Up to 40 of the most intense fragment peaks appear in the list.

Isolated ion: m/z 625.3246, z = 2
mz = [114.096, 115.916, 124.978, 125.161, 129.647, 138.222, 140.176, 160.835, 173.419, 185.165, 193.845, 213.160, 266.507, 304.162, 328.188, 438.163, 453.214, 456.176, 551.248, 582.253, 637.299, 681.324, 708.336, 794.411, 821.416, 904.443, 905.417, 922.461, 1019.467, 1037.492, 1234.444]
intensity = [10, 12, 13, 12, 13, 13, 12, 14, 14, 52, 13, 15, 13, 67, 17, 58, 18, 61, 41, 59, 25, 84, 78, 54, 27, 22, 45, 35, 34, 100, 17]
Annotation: 185.165: a2 | 213.160: b2 | 328.188: b3 | 637.299: y5 | 708.336: y6 | 821.416: y7 | 904.443: y8-H2O | 922.461: y8 | 1037.492: y9
Peptide matches:
#1 IVDTLASW[Dioxidation]GQK [0.85]
Molecular formula: C55H88N14O19
Calculated monoisotopic mass: 1248.6350 Da
Precursor mass error: -0.3 ppm
Protein: Vitamin B12-dependent ribonucleotide reductase (nrdJ, A0A0D8FYV7)
Neutral mass: 1248.635 Da
Residues the ladder does not order: I1-V2, S7-K11

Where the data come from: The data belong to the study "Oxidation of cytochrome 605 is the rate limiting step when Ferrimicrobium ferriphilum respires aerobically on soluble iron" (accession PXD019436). The sample was obtained from Ferrimicrobium acidiphilum DSM 19497. The sample: strain: DSM 19497; material: cells. Proteins were proteolysed with trypsin. The spectra come from Orbitrap Fusion, and fragmentation was by HCD.